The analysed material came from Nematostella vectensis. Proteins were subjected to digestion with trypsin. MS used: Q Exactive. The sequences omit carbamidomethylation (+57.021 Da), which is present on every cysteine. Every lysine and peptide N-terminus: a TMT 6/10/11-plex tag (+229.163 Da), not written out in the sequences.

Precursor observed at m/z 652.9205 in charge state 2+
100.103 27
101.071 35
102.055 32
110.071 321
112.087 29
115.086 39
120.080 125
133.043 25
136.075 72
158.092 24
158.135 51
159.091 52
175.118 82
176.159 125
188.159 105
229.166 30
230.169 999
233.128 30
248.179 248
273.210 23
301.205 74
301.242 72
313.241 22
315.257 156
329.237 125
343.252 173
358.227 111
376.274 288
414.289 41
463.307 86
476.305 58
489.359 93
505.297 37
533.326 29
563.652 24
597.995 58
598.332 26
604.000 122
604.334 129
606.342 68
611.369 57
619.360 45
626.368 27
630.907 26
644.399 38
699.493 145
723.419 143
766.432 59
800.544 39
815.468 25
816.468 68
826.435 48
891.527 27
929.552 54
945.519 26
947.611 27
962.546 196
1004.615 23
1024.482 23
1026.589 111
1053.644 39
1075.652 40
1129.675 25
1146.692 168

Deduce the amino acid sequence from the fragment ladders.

Precursor neutral mass is 1303.826 Da (m/z 652.9205, charge state 2+).

y ions in order from the C-terminus, measured from water plus a proton (19.018):
y1 376.274: +357.256 = K(+229.16)
y2 489.359: +113.085 = L/I
y4 699.493: +210.134 = tentatively L/I + P, order unknown
y5 800.544: +101.051 = T
y6 947.611: +147.067 = F
Interval from the last y ion to the full peptide (MH+): 357.22 = Q with the terminal +229.16

Here is the b series, read from the N-terminus and starting from a proton (1.007):
b1 358.227: +357.220 = Q with the terminal +229.16
b2 505.297: +147.070 = F
b3 606.342: +101.045 = T
b 929.552: +323.210 = residues not identified by this step
(MH+ - H2O) less the final b ion: 357.27 = K(+229.16)

Partial sequence: QFT<210.134>LK. Leu and Ile weigh the same, so both are written L.

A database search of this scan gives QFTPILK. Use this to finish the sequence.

210.134 Da is PI, whose residues add up to 210.137.
Calculated mass 1303.827 Da; observed 1303.826 Da.

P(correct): 95%
Peaks accounted for: 230.169 cleaved tag; 376.274 y(1); 699.493 y(4); 120.080 immonium F; 358.227 b(1); 489.359 y(2); 606.342 b(3); 929.552 b(6); 800.544 y(5); 644.399 parent-NH3++; 505.297 b(2); 101.071 immonium Q; 947.611 y(6)